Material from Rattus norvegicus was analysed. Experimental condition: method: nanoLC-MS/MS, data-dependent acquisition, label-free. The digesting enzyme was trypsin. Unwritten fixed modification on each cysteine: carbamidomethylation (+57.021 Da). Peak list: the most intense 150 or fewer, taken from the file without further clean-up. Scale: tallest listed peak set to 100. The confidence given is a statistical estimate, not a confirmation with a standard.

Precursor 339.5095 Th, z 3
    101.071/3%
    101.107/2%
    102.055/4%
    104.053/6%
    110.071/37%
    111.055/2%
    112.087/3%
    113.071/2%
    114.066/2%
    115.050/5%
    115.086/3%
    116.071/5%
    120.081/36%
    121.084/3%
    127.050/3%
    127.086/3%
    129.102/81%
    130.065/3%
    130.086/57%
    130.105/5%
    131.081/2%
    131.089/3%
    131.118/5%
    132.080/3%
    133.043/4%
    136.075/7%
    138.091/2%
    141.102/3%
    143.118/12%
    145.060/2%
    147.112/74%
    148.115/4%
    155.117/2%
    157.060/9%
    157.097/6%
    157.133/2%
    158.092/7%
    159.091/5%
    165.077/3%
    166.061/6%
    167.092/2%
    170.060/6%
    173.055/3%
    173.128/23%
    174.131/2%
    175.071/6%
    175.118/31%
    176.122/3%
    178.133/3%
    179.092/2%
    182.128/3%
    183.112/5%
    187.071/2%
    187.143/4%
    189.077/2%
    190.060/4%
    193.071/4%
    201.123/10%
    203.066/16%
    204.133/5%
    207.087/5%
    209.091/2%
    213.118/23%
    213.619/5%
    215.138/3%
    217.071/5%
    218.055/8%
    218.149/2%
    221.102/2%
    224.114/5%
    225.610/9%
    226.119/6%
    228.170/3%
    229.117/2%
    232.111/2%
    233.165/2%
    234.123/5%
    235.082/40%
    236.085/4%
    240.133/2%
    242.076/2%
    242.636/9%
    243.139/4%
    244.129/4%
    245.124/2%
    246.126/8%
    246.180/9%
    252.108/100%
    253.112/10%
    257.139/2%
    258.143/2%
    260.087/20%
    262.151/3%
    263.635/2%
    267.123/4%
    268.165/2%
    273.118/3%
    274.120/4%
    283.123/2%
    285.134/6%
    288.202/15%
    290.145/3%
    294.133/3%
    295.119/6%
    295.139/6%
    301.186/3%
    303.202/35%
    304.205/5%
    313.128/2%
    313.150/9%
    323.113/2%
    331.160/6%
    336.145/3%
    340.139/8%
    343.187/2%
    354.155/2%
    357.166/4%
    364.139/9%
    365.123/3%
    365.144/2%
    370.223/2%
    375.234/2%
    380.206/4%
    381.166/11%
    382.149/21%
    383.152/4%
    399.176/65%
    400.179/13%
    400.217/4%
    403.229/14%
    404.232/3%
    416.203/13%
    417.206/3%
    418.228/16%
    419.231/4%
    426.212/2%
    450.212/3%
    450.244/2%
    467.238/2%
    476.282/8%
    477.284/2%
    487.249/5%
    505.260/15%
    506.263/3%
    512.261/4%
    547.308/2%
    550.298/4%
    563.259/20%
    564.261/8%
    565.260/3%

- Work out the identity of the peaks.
  147.112 -> y1 +K, 246.180 -> y2 +V, 303.202 -> y3 +G, 418.228 -> y4 +D, 505.260 -> y5 +S, 252.108 -> b2 +NH, 399.176 -> b3 +F, 512.261 -> b4 +I, 129.102 -> y1-H2O, 130.086 -> y1-NH3, 228.170 -> y2-H2O, 400.217 -> y4-H2O, 487.249 -> y5-H2O, 244.129 -> y5-H2O²⁺, 235.082 -> b2-NH3, 381.166 -> b3-H2O, 382.149 -> b3-NH3, 224.114 -> a2, 145.060 -> int DG-CO, 157.097 -> int GV, 173.055 -> int DG, 173.128 -> int IS-CO, 175.071 -> int SD-CO, 183.112 -> int IS-H2O, 201.123 -> int IS, 203.066 -> int SD, 242.076 -> int SDG-H2O, 257.139 -> int HF-CO, 260.087 -> int SDG, 285.134 -> int HF, 101.107 -> imm(K), 110.071 -> imm(H), 120.081 -> imm(F), 121.084 -> imm(F)+i, 130.105 -> y1-H2O+i, 131.089 -> y1-NH3+i, 148.115 -> y1+i, 174.131 -> int IS-CO+i, 236.085 -> b2-NH3+i, 253.112 -> b2+i, 304.205 -> y3+i, 383.152 -> b3-NH3+i, 400.179 -> b3+i, 419.231 -> y4+i, 506.263 -> y5+i

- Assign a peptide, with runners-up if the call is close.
  NHFISDGVK (prob. 99%)

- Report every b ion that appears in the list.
  b2, b3 and b4.